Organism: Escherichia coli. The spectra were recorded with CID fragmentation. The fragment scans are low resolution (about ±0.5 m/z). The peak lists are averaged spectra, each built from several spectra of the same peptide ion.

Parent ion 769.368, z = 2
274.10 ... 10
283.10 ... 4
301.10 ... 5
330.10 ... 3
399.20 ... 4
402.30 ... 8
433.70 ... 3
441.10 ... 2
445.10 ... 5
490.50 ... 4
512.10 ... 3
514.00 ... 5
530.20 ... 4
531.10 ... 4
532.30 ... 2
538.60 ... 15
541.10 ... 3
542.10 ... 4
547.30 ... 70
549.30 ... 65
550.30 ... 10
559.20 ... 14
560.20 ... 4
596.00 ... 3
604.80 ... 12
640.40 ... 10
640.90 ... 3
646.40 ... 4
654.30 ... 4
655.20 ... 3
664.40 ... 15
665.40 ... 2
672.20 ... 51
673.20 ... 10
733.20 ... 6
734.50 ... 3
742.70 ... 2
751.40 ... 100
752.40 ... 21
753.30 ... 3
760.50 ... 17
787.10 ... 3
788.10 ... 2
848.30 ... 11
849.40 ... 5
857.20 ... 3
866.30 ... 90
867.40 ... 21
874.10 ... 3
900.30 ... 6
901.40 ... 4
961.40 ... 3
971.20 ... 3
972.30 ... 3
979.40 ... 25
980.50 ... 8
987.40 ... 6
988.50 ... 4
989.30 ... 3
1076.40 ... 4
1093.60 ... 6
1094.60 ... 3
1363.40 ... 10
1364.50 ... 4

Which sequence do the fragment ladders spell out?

Precursor m/z 769.368 at 2+ works out to 1536.721 Da neutral mass.

y ladder as read from the C-terminus, with water plus a proton (19.018) as the base:
y2 274.10: +255.08 = possibly R + V
y3 402.30: +128.20 = K/Q
y4 549.30: +147.00 = F
y5 664.40: +115.10 = D
y6 751.40: +87.00 = S
y7 866.30: +114.90 = D
y8 979.40: +113.10 = L/I
y9 1093.60: +114.20 = N
From the end of the y ladder to the whole peptide (MH+): 444.13 = unidentified residues

Series: b; read from: N-terminus; start: a proton (1.007):
b? 330.10: +329.09 = unidentified residues
b? 445.10: +115.00 = D
b? 559.20: +114.10 = N
b? 672.20: +113.00 = L/I
b? 787.10: +114.90 = D
b? 1363.40: +576.30 = unidentified residues
How far from the last b ion to MH+ minus water? 156.32 = R

The complement of y 274.10 lies 98.76 from b 1363.40: V

So far the sequence reads [gap 329.09]DNLDSDF(K/Q)VR, with masses in place of the unread parts. Read L as L or I.

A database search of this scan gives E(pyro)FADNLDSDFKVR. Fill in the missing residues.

329.09: E(pyro)FA, 329.138 by calculation
Whole peptide: calculated 1536.721 Da, measured 1536.721.

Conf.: 0.99
Peak annotations:
274.10 y2 +VR
402.30 y3 +K
549.30 y4 +F
664.40 y5 +D
751.40 y6 +S
866.30 y7 +D
433.70 y7++
979.40 y8 +L
1093.60 y9 +N
547.30 y9++
604.80 y10++ +D
640.40 y11++ +A
330.10 b3 +E(pyro)FA
445.10 b4 +D
559.20 b5 +N
672.20 b6 +L
787.10 b7 +D
1363.40 b12
646.40 y5-H2O
848.30 y7-H2O
1076.40 y9-NH3
541.10 b5-H2O
542.10 b5-NH3
654.30 b6-H2O
857.20 b8-NH3
971.20 b9-H2O
972.30 b9-NH3
760.50 parent-H2O++
550.30 y4 iso1
560.20 b5 iso1
665.40 y5 iso1
673.20 b6 iso1
752.40 y6 iso1
867.40 y7 iso1
980.50 y8 iso1
1094.60 y9 iso1
1364.50 b12 iso1